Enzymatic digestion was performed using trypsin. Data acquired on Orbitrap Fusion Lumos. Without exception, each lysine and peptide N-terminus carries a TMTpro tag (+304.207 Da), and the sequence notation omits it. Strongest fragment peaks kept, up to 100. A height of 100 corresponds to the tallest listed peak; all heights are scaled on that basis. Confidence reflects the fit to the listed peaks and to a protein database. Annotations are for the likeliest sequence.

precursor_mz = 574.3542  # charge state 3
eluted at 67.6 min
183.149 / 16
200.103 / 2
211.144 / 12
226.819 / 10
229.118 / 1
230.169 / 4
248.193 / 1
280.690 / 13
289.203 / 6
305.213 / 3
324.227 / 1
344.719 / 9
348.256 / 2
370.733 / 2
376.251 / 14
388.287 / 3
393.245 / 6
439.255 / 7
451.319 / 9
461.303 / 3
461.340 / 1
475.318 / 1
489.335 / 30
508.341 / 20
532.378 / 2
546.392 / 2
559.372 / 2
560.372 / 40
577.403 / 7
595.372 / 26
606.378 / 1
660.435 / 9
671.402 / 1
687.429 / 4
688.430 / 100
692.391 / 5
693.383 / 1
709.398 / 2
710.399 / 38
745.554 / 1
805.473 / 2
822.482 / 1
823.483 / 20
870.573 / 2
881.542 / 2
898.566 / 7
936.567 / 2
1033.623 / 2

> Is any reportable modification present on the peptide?
None to report.

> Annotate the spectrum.
m/z 451.319: y1 +K
m/z 508.341: y2 +G
m/z 595.372: y3 +S
m/z 710.399: y4 +D
m/z 823.483: y5 +I
m/z 936.567: y6 +L
m/z 1033.623: y7 +P
m/z 376.251: b1 +A
m/z 489.335: b2 +L
m/z 560.372: b3 +A
m/z 688.430: b4 +Q
m/z 898.566: b6 +PL
m/z 692.391: y4-18
m/z 805.473: y5-18
m/z 671.402: b4-17
m/z 881.542: b6-17
m/z 348.256: a1
m/z 461.340: a2
m/z 532.378: a3
m/z 660.435: a4
m/z 870.573: a6
m/z 183.149: int. PL-28
m/z 200.103: int. AQ
m/z 211.144: int. PL
m/z 229.118: int. ID
m/z 324.227: int. PLI
m/z 439.255: int. PLID
m/z 305.213: intact tag

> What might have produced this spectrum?
#1 ALAQPLIDSGK (0.99)

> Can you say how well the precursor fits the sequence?
The m/z calculates to 574.3533, so the error is +1.6 ppm.

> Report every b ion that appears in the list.
b1, b2, b3, b4 and b6.